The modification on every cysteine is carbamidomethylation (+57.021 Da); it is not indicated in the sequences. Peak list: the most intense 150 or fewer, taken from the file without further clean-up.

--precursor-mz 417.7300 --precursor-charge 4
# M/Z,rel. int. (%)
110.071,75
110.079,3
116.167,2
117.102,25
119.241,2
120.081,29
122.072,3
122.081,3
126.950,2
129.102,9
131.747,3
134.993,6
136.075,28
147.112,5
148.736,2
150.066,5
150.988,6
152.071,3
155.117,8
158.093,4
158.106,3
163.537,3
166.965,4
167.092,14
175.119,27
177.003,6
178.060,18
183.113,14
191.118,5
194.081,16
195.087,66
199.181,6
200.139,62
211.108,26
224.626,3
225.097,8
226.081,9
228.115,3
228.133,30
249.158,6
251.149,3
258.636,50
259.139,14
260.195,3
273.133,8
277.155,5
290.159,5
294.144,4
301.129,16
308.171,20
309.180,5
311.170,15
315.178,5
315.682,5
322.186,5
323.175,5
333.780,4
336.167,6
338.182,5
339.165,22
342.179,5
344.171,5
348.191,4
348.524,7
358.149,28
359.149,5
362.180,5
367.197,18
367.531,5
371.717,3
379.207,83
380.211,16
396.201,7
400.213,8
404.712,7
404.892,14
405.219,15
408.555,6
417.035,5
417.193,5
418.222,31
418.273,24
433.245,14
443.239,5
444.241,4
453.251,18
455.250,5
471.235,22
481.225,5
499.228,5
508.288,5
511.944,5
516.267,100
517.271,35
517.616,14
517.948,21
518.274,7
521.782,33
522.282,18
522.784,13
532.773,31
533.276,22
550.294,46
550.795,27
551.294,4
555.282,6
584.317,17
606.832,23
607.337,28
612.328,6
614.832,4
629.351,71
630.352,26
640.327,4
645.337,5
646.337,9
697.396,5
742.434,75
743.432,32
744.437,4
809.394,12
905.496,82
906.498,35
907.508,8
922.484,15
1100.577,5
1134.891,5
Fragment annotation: y1 +R (175.119), y2 +F (322.186), y3 +G (379.207), y4 +H (516.267), y4++ (258.636), y5 +I (629.351), y5++ (315.178), y6 +L (742.434), y6++ (371.717), y7 +Y (905.496), y7++ (453.251), y8++ +H (521.782), y8+++ (348.191), y9++ +G (550.294), y9+++ (367.197), y10++ +L (606.832), y10+++ (404.892), b2 +VQ (228.133), y1-NH3 (158.093), y3-NH3 (362.180), y5-NH3 (612.328), b2-NH3 (211.108), a2 (200.139), internal GH-CO (167.092), internal GH (195.087), internal YL-CO (249.158), internal IH (251.149), internal HY-CO (273.133), internal YL (277.155), internal HY (301.129), internal LGH (308.171), internal GHY (358.149), internal LGHY (471.235), imm(H) (110.071), imm(F) (120.081), imm(Y) (136.075), y4++ 13C (259.139), internal GHY 13C (359.149), y9+++ 13C (367.531), y3 13C (380.211), y4 13C (517.271), y4 13C2 (518.274), y8++ 13C (522.282), y8++ 13C2 (522.784), y9++ 13C (550.795), y9++ 13C2 (551.294), y10++ 13C (607.337), y5 13C (630.352), y6 13C (743.432), y6 13C2 (744.437), y7 13C (906.498), y7 13C2 (907.508)
Proposed sequence: VQN(deam)LLGHYLIHGFR (95%)
Molecular formula: C78H118N22O19 | Matched intensity: 69% | Bonds covered: 11 of 13 | Source protein: tRNA (34-2'-O)-methyltransferase regulator WDR6 (WDR6, Q9NNW5) | Protein positions: 56-69 | Organism: Homo sapiens | Observed mass: 1666.891 Da | Order not fixed by the main ion series: V1-Q2, N3-L4

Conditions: In terms of species, the sample is from Homo sapiens. Digestion was done with trypsin. Fragmentation was carried out by HCD.